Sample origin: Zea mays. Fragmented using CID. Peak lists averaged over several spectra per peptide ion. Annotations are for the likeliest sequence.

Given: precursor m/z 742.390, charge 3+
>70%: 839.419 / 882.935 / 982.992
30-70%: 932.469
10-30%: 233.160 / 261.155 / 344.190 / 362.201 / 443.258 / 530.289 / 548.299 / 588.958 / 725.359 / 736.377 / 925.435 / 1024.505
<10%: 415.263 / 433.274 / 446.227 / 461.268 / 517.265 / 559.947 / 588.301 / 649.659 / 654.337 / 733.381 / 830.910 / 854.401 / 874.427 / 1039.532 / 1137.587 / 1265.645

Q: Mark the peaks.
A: a2+ = 233.160; b2+ = 261.155; b3-H2O+ = 344.190; b3+ = 362.201; a4+ = 433.274; b4-H2O+ = 443.258; y4+ = 446.227; b4+ = 461.268; y5+ = 517.265; b5-H2O+ = 530.289; b5+ = 548.299; y6+ = 588.301; PDSIQL internal = 654.337; y7+ = 725.359; y14++ = 733.381; precursor-H2O+++ = 736.377; y16-NH3++ = 830.910; y16++ = 839.419; y8+ = 854.401; y17-NH3++ = 874.427; y17++ = 882.935; y9+ = 925.435; y18++ = 932.469; b19++ = 982.992; y10+ = 1024.505; y20++ = 1039.532; y11+ = 1137.587; y12+ = 1265.645

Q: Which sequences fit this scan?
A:
- FLTVSPDSIQLVAEHAAANNK [99%]

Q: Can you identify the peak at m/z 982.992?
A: That's b19++ at m/z 982.992, in other words the first 19 residues (FLTVSPDSIQLVAEHAAAN), charge 2+.

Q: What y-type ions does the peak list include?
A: y4, y5, y6, y7, y8, y9, y10, y11, y12, y14, y16, y17, y18 and y20.

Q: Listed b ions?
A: b2, b3, b4, b5 and b19.